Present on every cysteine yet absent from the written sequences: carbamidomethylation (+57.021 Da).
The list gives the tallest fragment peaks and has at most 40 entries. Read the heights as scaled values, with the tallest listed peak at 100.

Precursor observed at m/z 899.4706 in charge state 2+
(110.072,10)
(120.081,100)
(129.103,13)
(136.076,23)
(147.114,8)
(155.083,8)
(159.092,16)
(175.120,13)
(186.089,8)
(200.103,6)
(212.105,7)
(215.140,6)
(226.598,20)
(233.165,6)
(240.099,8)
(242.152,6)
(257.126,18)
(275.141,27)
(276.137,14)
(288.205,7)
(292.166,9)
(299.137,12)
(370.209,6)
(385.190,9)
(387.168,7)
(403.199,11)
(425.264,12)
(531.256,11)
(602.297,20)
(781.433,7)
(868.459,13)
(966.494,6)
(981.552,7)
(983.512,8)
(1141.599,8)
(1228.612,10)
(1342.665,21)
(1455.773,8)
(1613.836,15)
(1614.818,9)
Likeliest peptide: AIGTLNSCLSNELHLR
Match probability: 99%
Calculated monoisotopic mass: 1796.9203 Da | Explained intensity: 24% | Bonds covered: 11 of 15 | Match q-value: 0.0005 | Organism: Arabidopsis thaliana | Measured neutral mass: 1796.927 Da | Order not shown by the fragments: A1-I2, T4-L5, N11-L13
Fragment assignments: y1 at 175.120, y2 at 288.205, y3 at 425.264, y6 at 781.433, y7 at 868.459, y8 at 981.552, y9 at 1141.599, y10 at 1228.612, y11 at 1342.665, y14 at 1613.836, b3 at 242.152, immonium H at 110.072

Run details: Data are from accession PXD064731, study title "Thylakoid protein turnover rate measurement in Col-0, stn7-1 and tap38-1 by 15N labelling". Sample origin: Arabidopsis thaliana. Sample details: strain: Col-0; genotype: wild type; treatment: 15N metabolic labelling. Proteins were subjected to digestion with trypsin. The measurements used Orbitrap Exploris 240 as the mass spectrometer and HCD for fragmentation.